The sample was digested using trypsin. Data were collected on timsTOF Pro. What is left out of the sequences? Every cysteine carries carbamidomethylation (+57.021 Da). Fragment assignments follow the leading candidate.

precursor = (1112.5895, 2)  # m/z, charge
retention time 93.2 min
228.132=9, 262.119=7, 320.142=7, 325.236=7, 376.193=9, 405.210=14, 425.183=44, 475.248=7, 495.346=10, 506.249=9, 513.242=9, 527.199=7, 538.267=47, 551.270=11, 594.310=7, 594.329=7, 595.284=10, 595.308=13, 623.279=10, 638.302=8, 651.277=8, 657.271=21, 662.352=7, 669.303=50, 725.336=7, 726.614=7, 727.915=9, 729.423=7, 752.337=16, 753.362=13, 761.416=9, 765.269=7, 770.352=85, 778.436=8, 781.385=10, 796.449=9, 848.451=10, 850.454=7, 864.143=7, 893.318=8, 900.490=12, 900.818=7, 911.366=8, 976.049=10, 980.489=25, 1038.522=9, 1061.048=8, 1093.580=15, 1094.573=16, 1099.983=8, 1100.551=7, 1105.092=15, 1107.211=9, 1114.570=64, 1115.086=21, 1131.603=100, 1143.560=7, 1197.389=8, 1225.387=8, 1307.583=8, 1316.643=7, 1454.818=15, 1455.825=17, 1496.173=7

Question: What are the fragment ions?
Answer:
* 405.210 = y(3)
* 662.352 = y(6)
* 761.416 = y(7)
* 848.451 = y(8)
* 1131.603 = y(11)
* 1454.818 = y(14)
* 727.915 = y(14)^2
* 778.436 = y(15)^2
* 900.490 = y(17)^2
* 425.183 = b(3)
* 538.267 = b(4)
* 669.303 = b(5)
* 770.352 = b(6)
* 980.489 = b(8)
* 1093.580 = b(9)
* 1114.570 = y(11)-NH3
* 752.337 = b(6)-H2O
* 1455.825 = y(14) 13C

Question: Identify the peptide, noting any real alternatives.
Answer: NYFLMTPLLPSVSVGTVETR [99%]

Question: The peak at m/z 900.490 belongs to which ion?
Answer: The identity of the m/z 900.490 peak is y(17)^2: the last 17 residues (LMTPLLPSVSVGTVETR), charge 2+.

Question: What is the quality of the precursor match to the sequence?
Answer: Calculated m/z: 1112.5877; error: +1.6 ppm.

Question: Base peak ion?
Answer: At m/z 1131.603: y(11), corresponding to the last 11 residues (PSVSVGTVETR), charge 1+.

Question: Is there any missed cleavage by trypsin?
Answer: None were missed.